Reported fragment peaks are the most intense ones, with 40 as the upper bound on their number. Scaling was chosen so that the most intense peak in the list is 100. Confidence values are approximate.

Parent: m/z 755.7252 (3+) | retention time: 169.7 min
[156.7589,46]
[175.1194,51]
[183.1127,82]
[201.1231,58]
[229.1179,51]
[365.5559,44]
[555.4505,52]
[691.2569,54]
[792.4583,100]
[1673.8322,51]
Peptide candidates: {"LDLDTSSNTLAENVYEVILR": "possible"}
Matched peaks:
y6: 792.4583
a2: 201.1231
y1: 175.1194
b2: 229.1179

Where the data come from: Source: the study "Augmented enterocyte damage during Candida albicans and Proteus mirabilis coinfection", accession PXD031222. Organisms in this study: Candida albicans and Proteus mirabilis HI4320. Recorded for this sample: strain: HI4320; medium: KBM cell culture medium; treatment: none (unconditioned medium); time: 5 h. The peptides result from digestion with trypsin. The data come from Q Exactive HF.